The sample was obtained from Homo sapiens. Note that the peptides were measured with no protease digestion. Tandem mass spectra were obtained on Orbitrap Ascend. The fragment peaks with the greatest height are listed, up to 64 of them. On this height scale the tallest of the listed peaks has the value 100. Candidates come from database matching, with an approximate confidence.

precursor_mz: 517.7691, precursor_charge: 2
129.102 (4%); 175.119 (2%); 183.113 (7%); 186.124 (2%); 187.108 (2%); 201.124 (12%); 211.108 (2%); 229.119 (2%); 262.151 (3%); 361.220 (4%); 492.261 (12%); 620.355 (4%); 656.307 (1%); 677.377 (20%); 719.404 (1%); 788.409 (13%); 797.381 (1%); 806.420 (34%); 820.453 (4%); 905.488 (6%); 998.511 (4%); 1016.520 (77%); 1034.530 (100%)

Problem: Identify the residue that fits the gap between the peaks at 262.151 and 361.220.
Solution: Observed difference: 99.069. Matching residue: valine (V). Residue mass: 99.068.

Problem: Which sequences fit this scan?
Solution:
1. EVEGKMVSR - 0.99

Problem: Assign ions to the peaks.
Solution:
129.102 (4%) ?; 175.119 (2%) y1; 183.113 (7%) ?; 186.124 (2%) ?; 187.108 (2%) ?; 201.124 (12%) a2; 211.108 (2%) b2-H2O; 229.119 (2%) b2; 262.151 (3%) y2; 361.220 (4%) y3; 492.261 (12%) y4; 620.355 (4%) y5; 656.307 (1%) b6-H2O; 677.377 (20%) y6; 719.404 (1%) ?; 788.409 (13%) y7-H2O; 797.381 (1%) ?; 806.420 (34%) y7; 820.453 (4%) ?; 905.488 (6%) y8; 998.511 (4%) ?; 1016.520 (77%) ?; 1034.530 (100%) precursor

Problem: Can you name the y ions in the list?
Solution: y1, y2, y3, y4, y5, y6, y7 and y8.

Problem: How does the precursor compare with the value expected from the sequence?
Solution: The theoretical value, m/z 517.7686, yields a relative error of +1.0 ppm.

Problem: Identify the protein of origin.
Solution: Translationally-controlled tumor protein (TPT1, P13693), residues 30 to 38.